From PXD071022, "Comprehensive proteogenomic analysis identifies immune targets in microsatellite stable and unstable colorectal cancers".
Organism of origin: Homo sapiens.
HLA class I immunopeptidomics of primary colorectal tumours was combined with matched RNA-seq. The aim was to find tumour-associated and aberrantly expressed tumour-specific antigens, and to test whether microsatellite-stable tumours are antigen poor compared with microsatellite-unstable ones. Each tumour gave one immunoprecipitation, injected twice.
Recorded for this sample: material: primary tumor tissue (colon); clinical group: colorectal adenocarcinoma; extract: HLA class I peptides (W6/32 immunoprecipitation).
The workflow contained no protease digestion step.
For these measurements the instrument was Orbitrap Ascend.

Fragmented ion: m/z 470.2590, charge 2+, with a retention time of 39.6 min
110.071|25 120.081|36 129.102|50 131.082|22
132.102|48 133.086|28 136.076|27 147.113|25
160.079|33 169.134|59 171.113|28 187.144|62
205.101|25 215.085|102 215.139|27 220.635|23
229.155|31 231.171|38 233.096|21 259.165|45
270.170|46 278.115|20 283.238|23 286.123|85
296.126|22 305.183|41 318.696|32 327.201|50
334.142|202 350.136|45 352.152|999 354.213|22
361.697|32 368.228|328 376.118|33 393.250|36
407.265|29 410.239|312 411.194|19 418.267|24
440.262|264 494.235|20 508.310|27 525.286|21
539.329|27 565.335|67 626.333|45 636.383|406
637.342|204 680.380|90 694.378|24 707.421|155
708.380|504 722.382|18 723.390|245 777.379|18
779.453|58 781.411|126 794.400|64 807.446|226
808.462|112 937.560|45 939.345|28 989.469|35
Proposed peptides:
1) MTAPVPAPR	high
Modifications: none
Calculated mass: 938.5008 Da
Bonds covered: 5 of 8
Source protein: Protein shisa-5 (SHISA5, Q8N114)
Organism: Homo sapiens
Observed mass: 938.503 Da
Order not shown by the fragments: P6-R9
Marked peaks:
110.071|25[none] 120.081|36[none] 129.102|50[none] 131.082|22[none]
132.102|48[none] 133.086|28[none] 136.076|27[none] 147.113|25[none]
160.079|33[none] 169.134|59[none] 171.113|28[none] 187.144|62[none]
205.101|25[a2] 215.085|102[b2-H2O] 215.139|27[none] 220.635|23[y4 2+]
229.155|31[none] 231.171|38[none] 233.096|21[b2] 259.165|45[none]
270.170|46[y5 2+] 278.115|20[none] 283.238|23[none] 286.123|85[b3-H2O]
296.126|22[none] 305.183|41[none] 318.696|32[y6 2+] 327.201|50[none]
334.142|202[none] 350.136|45[none] 352.152|999[none] 354.213|22[y7 2+]
361.697|32[none] 368.228|328[none] 376.118|33[none] 393.250|36[none]
407.265|29[none] 410.239|312[none] 411.194|19[none] 418.267|24[none]
440.262|264[y4] 494.235|20[none] 508.310|27[none] 525.286|21[none]
539.329|27[y5] 565.335|67[none] 626.333|45[none] 636.383|406[y6]
637.342|204[none] 680.380|90[none] 694.378|24[none] 707.421|155[y7]
708.380|504[none] 722.382|18[none] 723.390|245[none] 777.379|18[none]
779.453|58[none] 781.411|126[none] 794.400|64[none] 807.446|226[none]
808.462|112[y8] 937.560|45[none] 939.345|28[none] 989.469|35[none]
Likely co-fragmented peptide: GTSEFITGK/2 at m/z 470.24, with 147.11 (y1), 305.18 (y3), 418.27 (y4), 565.34 (y5), 694.38 (y6), 781.41 (y7)